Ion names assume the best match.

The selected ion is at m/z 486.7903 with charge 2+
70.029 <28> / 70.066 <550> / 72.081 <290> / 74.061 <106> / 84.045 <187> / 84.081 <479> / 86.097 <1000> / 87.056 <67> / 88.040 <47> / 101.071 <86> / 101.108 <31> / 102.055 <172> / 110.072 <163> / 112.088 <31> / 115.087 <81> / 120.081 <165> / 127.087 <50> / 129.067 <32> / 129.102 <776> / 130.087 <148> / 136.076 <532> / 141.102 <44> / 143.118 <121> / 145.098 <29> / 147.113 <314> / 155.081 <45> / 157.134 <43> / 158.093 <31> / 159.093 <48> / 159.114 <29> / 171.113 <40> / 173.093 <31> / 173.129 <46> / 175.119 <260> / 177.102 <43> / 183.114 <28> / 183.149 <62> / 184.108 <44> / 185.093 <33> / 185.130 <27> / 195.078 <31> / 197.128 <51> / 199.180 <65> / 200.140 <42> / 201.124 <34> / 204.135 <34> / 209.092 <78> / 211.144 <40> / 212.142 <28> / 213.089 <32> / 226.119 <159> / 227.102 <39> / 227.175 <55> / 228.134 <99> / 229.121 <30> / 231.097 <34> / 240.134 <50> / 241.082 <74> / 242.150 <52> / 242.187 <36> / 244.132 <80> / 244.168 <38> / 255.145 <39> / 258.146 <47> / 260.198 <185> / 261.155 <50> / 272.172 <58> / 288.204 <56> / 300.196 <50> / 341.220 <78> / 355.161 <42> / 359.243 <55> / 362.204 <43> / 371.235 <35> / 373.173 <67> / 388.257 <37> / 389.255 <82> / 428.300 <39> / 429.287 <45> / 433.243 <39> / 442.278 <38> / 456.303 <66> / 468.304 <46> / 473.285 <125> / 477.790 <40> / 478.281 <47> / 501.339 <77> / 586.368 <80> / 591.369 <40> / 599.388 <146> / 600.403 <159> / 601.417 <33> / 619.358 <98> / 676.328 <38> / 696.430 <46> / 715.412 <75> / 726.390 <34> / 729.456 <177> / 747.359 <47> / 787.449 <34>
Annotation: y1 +K 147.113; y2 +L 260.198; y3 +Q 388.257; y4 +I 501.339; y5 +V 600.403; y6 +E 729.456; b2 +DK 244.132; b3 +E 373.173; y1-H2O 129.102; y1-NH3 130.087; y2-H2O 242.187; y3-NH3 371.235; b2-H2O 226.119; b2-NH3 227.102; b3-H2O 355.161; a1 88.040; precursor-H2O++ 477.790; precursor-NH3++ 478.281; int. VIQ 341.220; imm. V 72.081; imm. E-H2O 84.045; imm. K-NH3 84.081; imm. L/I 86.097; imm. Q 101.071; imm. K 101.108; imm. E 102.055
Suggested sequence: DKEVIQLK
How sure: 99%
Mods: none
Monoisotopic mass: 971.5651 Da
Precursor mass error: +0.9 ppm
Matched intensity: 48%
Bonds covered: 6 of 7
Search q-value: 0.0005
Observed mass: 971.566 Da

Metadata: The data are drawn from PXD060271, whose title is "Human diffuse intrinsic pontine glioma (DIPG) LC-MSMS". Taxonomy: Homo sapiens. Proteins were cut into peptides with trypsin. Setup: Q Exactive HF, HCD.